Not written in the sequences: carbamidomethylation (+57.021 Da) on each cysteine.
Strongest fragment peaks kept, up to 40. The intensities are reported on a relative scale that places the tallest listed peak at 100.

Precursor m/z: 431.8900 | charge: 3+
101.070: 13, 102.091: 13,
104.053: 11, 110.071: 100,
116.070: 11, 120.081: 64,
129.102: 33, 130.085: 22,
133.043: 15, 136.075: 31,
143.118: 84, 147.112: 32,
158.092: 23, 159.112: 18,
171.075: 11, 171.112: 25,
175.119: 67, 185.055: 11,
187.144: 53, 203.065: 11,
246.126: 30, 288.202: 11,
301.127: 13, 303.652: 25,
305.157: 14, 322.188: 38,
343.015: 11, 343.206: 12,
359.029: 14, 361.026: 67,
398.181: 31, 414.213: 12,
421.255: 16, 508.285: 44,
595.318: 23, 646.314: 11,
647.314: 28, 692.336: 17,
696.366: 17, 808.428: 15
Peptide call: PYHLSTSSVFR, secure
Calculated mass: 1292.6513 Da
Matched intensity: 45%
Bond coverage: 7 of 10
Protein: Protein ELYS (AHCTF1, Q8WYP5)
Location: 1018-1028
Species: Homo sapiens
Order not shown by the fragments: P1-H3, L4-S5
Fragment ions: 110.071 imm H; 175.119 y1; 120.081 imm F; 508.285 y4; 322.188 y2; 136.075 imm Y; 398.181 b3; 595.318 y5; 158.092 y1-NH3; 696.366 y6; 421.255 y3; 305.157 y2-NH3; 301.127 int YH; 414.213 int YHL

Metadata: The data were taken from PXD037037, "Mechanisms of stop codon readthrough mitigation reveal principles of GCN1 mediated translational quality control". Organisms in this study: Caenorhabditis elegans and Homo sapiens. The digest was prepared with trypsin. The fragmentation method was HCD, and the measurements were made on Q Exactive HF.